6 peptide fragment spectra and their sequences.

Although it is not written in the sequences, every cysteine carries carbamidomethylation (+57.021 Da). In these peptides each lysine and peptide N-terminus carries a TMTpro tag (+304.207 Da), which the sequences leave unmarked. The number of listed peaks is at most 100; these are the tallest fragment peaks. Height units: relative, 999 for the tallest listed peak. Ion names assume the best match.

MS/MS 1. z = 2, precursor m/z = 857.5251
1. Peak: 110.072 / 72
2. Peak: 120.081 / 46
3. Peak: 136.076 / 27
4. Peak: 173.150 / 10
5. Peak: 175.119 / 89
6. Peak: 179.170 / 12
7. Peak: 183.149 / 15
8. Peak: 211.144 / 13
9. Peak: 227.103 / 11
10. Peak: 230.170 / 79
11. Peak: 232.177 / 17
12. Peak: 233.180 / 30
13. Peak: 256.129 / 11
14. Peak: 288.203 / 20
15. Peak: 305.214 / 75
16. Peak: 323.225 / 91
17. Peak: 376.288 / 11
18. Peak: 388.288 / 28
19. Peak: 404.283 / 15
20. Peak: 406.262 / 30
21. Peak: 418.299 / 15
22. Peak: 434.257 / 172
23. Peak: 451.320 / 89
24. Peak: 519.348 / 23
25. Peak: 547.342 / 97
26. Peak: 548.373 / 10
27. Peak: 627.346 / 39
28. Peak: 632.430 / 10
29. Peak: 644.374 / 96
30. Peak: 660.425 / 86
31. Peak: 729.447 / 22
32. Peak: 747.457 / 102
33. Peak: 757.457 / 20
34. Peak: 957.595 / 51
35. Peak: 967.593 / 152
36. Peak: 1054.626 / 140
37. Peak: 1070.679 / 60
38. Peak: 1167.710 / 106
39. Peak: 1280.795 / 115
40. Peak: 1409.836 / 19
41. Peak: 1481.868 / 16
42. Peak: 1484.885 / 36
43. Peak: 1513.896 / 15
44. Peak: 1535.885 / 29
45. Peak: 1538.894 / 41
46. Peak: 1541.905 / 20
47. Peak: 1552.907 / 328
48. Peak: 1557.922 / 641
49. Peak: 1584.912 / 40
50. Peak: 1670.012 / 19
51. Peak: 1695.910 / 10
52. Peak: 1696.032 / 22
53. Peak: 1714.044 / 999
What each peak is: 175.119 -> y1+ | 644.374 -> y6+ | 757.457 -> y7+ | 967.593 -> y9+ | 1054.626 -> y10+ | 1280.795 -> y12+ | 434.257 -> b1+ | 547.342 -> b2+ | 660.425 -> b3+ | 747.457 -> b4+ | 957.595 -> b6+ | 1070.679 -> b7+ | 627.346 -> y6-NH3+ | 729.447 -> b4-H2O+ | 406.262 -> a1+ | 519.348 -> a2+ | 632.430 -> a3+ | 1714.044 -> parent+ | 256.129 -> internal PGT | 305.214 -> tag ion
Best candidate: EILSPILPGTITR
Match probability: 98%

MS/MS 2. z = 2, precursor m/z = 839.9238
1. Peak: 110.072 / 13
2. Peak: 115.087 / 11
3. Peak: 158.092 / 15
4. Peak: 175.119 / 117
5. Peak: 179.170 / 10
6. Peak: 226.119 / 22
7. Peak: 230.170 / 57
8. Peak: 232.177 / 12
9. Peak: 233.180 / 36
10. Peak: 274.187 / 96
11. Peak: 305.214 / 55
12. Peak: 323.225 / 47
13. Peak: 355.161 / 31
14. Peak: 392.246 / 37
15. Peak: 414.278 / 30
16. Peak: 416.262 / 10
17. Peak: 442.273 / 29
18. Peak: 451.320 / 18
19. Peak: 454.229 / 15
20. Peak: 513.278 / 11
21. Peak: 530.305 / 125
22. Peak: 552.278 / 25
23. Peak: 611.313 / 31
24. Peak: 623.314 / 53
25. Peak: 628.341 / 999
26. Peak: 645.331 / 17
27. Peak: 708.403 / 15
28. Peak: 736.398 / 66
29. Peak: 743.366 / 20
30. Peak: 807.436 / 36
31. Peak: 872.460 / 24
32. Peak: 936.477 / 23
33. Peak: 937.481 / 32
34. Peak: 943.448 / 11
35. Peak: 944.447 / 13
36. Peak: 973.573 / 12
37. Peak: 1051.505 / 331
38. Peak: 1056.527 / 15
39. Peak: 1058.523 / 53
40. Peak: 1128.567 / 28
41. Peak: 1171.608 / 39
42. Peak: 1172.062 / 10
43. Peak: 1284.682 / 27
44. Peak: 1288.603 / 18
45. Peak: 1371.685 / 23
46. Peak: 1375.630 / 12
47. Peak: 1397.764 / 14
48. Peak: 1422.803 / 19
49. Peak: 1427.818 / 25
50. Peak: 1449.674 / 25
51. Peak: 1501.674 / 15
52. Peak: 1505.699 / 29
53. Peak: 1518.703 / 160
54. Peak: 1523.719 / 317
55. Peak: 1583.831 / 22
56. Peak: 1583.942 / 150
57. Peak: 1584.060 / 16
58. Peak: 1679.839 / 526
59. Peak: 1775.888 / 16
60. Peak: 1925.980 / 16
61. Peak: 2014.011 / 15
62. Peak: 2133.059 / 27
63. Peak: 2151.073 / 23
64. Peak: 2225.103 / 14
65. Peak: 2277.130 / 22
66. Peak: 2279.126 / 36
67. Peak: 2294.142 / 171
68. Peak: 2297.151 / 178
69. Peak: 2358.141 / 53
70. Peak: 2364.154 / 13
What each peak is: 175.119 -> y1+ | 274.187 -> y2+ | 628.341 -> y5+ | 743.366 -> y6+ | 943.448 -> y8+ | 1056.527 -> y9+ | 392.246 -> b1+ | 552.278 -> b2+ | 623.314 -> b3+ | 736.398 -> b4+ | 807.436 -> b5+ | 936.477 -> b6+ | 1051.505 -> b7+ | 158.092 -> y1-NH3+ | 513.278 -> y4-H2O+ | 611.313 -> y5-NH3+ | 708.403 -> a4+ | 226.119 -> internal PQ | 355.161 -> internal PQE | 454.229 -> internal PQEV | 305.214 -> tag ion | 944.447 -> y8+ M+1
Best candidate: SCALAEDPQEVR
Match probability: 99%

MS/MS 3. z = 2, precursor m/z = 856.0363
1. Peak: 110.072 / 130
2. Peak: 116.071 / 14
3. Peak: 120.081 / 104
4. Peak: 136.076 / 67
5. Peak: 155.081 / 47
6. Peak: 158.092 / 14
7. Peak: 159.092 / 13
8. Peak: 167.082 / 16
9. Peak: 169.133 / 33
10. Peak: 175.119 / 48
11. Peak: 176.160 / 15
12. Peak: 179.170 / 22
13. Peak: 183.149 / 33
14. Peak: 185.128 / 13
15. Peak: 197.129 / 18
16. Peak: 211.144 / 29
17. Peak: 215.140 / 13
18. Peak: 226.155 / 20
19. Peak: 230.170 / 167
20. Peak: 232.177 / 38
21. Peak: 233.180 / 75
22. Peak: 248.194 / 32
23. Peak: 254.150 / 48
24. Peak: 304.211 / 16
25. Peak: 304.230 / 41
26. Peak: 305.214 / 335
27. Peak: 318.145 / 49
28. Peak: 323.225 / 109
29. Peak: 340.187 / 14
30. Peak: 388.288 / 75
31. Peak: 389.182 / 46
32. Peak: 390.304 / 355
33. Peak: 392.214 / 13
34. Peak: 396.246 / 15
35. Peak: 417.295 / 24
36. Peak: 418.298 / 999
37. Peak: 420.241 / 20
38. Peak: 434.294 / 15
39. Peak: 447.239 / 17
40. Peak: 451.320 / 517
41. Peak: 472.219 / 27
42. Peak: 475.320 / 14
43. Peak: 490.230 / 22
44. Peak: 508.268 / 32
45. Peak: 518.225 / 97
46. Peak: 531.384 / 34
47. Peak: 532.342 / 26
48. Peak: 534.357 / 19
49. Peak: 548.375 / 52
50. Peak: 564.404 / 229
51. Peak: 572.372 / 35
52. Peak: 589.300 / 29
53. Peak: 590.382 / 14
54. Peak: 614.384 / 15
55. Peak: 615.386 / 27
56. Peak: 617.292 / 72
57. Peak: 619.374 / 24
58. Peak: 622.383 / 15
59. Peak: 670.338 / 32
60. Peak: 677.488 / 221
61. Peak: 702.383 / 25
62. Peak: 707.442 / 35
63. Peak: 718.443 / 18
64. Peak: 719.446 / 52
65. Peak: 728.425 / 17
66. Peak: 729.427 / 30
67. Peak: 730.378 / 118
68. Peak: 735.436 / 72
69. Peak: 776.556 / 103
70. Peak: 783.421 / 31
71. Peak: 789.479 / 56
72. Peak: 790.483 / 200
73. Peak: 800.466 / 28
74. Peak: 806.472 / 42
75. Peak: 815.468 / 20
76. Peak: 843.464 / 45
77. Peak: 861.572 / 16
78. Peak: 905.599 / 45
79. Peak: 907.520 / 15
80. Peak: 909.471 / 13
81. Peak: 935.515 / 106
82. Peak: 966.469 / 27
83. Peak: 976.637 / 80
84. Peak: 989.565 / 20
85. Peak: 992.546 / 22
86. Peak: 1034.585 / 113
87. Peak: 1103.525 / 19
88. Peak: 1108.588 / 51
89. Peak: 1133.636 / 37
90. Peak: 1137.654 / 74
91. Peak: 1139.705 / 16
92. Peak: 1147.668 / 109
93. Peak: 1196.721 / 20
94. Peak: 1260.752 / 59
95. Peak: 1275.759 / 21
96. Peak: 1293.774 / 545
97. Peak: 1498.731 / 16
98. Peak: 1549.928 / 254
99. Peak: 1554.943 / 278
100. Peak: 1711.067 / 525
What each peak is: 451.320 -> y1+ | 564.404 -> y2+ | 677.488 -> y3+ | 776.556 -> y4+ | 905.599 -> y5+ | 976.637 -> y6+ | 1139.705 -> y7+ | 1196.721 -> y8+ | 1293.774 -> y9+ | 418.298 -> b1+ | 572.372 -> b3+ | 735.436 -> b4+ | 806.472 -> b5+ | 935.515 -> b6+ | 1034.585 -> b7+ | 1147.668 -> b8+ | 1260.752 -> b9+ | 434.294 -> y1-NH3+ | 1275.759 -> y9-H2O+ | 390.304 -> a1+ | 707.442 -> a4+ | 907.520 -> a6+ | 1711.067 -> parent+ | 155.081 -> internal PG | 318.145 -> internal PGY | 389.182 -> internal PGYA | 518.225 -> internal PGYAE | 617.292 -> internal PGYAEV | 136.076 -> immonium Y | 305.214 -> tag ion
Best candidate: LPGYAEVLLK
Match probability: 99%

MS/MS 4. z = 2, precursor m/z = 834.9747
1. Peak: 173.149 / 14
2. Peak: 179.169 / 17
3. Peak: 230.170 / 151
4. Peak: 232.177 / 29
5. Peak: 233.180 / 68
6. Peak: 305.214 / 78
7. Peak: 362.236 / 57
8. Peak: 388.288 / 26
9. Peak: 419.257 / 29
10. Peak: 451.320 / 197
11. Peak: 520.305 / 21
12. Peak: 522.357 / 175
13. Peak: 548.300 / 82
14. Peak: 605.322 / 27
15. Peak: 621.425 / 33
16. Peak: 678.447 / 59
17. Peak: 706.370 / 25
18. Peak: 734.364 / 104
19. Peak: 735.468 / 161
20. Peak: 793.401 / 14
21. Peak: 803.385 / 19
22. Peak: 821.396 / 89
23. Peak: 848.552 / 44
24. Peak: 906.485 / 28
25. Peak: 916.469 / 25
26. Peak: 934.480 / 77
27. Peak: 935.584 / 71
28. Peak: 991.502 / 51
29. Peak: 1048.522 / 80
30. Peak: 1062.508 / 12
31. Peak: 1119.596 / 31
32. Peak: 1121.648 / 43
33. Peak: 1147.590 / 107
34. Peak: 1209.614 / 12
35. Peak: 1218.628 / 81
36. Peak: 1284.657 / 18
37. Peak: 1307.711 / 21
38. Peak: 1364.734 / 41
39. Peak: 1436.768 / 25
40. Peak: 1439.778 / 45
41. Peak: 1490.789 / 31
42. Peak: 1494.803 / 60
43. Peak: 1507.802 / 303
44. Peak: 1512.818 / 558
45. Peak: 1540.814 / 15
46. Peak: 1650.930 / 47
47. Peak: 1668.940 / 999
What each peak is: 451.320 -> y1+ | 522.357 -> y2+ | 621.425 -> y3+ | 678.447 -> y4+ | 735.468 -> y5+ | 848.552 -> y6+ | 935.584 -> y7+ | 1121.648 -> y9+ | 1307.711 -> y11+ | 362.236 -> b1+ | 419.257 -> b2+ | 548.300 -> b3+ | 605.322 -> b4+ | 734.364 -> b5+ | 821.396 -> b6+ | 934.480 -> b7+ | 991.502 -> b8+ | 1048.522 -> b9+ | 1147.590 -> b10+ | 1218.628 -> b11+ | 803.385 -> b6-H2O+ | 916.469 -> b7-H2O+ | 520.305 -> a3+ | 706.370 -> a5+ | 793.401 -> a6+ | 906.485 -> a7+ | 1119.596 -> a10+ | 1668.940 -> parent+ | 305.214 -> tag ion
Best candidate: GGEGESLGGVAK
Match probability: 99%

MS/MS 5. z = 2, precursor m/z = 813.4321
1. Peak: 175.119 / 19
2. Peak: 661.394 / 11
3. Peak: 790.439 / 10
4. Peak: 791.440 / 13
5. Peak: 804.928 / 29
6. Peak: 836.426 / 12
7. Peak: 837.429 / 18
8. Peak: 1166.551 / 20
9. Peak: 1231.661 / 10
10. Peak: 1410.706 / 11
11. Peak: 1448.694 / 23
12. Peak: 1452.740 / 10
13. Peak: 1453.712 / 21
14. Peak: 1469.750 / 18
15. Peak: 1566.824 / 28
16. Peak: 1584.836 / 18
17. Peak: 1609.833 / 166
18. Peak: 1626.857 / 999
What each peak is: 175.119 -> y1+ | 836.426 -> y8+ | 661.394 -> b3+ | 790.439 -> b4+ | 1231.661 -> b9+
Best candidate: RAEEGPSLSYGR
Match probability: 90%

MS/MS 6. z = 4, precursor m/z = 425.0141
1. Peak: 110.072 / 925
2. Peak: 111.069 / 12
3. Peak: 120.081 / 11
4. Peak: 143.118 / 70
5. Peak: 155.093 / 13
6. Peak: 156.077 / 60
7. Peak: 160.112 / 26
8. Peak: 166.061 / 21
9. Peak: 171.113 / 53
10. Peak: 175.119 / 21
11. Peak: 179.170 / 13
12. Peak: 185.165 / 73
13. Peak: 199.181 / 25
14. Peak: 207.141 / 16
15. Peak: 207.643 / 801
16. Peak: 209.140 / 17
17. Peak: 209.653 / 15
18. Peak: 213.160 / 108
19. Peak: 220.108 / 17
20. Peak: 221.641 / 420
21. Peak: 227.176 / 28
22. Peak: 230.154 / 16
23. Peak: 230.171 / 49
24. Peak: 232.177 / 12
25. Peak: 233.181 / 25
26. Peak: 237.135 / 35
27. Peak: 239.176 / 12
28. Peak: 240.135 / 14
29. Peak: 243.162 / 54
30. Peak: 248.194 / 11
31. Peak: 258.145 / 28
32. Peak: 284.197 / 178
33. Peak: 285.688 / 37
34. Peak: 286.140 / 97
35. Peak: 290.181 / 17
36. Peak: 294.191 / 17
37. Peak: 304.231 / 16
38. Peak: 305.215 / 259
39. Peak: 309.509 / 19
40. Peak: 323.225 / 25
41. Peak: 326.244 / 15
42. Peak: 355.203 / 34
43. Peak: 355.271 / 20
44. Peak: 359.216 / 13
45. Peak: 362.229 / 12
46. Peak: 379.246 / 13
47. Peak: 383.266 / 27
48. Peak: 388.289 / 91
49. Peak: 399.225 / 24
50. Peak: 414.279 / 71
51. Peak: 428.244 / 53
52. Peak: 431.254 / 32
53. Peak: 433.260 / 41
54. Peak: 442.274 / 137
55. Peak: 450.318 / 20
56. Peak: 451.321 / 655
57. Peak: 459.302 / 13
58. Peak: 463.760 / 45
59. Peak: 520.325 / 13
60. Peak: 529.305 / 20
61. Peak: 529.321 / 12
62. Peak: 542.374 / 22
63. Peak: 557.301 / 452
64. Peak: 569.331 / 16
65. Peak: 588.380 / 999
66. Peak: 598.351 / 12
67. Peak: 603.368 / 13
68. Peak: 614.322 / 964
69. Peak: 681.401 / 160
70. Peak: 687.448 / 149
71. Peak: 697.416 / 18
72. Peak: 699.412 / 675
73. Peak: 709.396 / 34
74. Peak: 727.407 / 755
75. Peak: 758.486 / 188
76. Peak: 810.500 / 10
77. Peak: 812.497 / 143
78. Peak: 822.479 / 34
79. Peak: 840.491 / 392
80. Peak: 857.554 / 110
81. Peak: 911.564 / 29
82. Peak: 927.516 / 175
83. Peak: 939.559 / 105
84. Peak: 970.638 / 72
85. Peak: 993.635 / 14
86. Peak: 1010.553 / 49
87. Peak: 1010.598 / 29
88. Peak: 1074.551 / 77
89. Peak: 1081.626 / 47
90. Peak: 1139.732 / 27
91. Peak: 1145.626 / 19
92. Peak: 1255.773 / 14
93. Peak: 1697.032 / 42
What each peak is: 451.321 -> y1+ | 588.380 -> y2+ | 687.448 -> y3+ | 758.486 -> y4+ | 857.554 -> y5+ | 970.638 -> y6+ | 1255.773 -> y9+ | 442.274 -> b1+ | 221.641 -> b1++ | 557.301 -> b2+ | 614.322 -> b3+ | 727.407 -> b4+ | 840.491 -> b5+ | 939.559 -> b6+ | 1010.598 -> b7+ | 709.396 -> b4-H2O+ | 355.203 -> b4-H2O++ | 822.479 -> b5-H2O+ | 414.279 -> a1+ | 529.305 -> a2+ | 699.412 -> a4+ | 812.497 -> a5+ | 911.564 -> a6+ | 1697.032 -> parent+ | 143.118 -> internal GI-CO | 171.113 -> internal GI | 185.165 -> internal IV-CO | 199.181 -> internal II-CO | 209.140 -> internal VH-CO | 213.160 -> internal IV | 227.176 -> internal II | 237.135 -> internal VH | 284.197 -> internal GII | 286.140 -> internal DGI | 326.244 -> internal IIV | 383.266 -> internal GIIV | 399.225 -> internal DGII | 110.072 -> immonium H | 305.215 -> tag ion
Best candidate: HDGIIVAVHK
Match probability: 99%

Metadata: Sampled organism(s): Python bivittatus. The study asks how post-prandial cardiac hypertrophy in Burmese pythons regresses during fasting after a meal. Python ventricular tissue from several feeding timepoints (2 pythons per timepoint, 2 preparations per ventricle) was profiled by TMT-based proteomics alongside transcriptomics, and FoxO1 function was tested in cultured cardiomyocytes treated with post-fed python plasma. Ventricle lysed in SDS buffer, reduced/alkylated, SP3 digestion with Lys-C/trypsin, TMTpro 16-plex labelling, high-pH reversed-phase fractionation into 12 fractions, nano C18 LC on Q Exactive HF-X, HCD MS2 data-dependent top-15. Cleaved with trypsin. The data come from Q Exactive HF-X. The software merged each recognised isotope cluster into one peak at charge 1.